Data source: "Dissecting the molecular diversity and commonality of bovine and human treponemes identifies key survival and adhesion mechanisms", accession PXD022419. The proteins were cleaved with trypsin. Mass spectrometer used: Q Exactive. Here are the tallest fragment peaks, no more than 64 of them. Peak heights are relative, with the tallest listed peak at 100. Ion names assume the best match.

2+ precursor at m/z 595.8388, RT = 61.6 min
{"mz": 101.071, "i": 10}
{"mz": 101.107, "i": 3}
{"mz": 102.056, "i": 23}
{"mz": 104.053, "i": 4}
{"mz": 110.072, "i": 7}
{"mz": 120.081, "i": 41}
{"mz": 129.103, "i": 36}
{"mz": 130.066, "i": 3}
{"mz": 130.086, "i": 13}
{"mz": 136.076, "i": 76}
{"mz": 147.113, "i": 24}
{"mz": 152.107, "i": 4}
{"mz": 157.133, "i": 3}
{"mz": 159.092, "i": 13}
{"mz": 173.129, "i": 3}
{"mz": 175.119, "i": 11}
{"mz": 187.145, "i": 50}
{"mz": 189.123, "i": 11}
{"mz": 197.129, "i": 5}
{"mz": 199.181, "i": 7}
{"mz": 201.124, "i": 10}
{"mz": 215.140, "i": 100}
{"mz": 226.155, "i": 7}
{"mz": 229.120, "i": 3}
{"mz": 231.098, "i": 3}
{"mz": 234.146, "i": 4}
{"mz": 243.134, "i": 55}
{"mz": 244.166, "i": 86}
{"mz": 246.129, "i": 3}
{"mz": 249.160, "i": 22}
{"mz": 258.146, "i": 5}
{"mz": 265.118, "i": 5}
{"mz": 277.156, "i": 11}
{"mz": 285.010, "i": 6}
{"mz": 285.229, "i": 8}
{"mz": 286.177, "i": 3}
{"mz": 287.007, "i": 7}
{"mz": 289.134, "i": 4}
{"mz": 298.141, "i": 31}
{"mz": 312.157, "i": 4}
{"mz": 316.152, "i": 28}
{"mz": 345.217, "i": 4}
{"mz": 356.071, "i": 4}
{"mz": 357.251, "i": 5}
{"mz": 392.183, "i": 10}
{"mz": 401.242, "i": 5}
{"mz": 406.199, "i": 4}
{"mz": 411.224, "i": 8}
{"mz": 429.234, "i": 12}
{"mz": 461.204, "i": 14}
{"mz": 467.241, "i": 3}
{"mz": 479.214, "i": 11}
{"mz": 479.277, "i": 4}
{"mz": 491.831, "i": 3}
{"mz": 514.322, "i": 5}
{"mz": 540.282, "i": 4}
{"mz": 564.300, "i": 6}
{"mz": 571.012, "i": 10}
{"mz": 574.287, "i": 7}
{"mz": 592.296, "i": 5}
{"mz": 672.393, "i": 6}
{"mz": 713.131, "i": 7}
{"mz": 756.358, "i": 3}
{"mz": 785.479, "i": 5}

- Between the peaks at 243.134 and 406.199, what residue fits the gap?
  The difference is 163.065, which corresponds to tyrosine (Y), residue mass 163.063.

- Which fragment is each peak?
  - 147.113: y1
- 244.166: y2
- 357.251: y3
- 672.393: y6
- 785.479: y7
- 243.134: b2
- 406.199: b3
- 129.103: y1-H2O
- 130.086: y1-NH3
- 226.155: y2-H2O
- 215.140: a2
- 173.129: int SL-CO
- 201.124: int SL
- 229.120: int ID
- 249.160: int YI-CO
- 277.156: int YI
- 298.141: int IDS-H2O
- 316.152: int IDS
- 392.183: int YID
- 429.234: int IDSL
- 479.214: int YIDS
- 101.107: imm. K
- 102.056: imm. E
- 136.076: imm. Y

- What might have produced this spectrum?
  LEYIDSLIPK (confidence 0.99)

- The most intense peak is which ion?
  The m/z 215.140 peak is a2, meaning the first 2 residues (LE), charge 1+, minus CO.

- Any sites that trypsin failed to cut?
  Count: 0.

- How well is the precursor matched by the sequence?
  The theoretical value, m/z 595.8370, yields a relative error of +3.0 ppm.

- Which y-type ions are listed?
  y1, y2, y3, y6 and y7.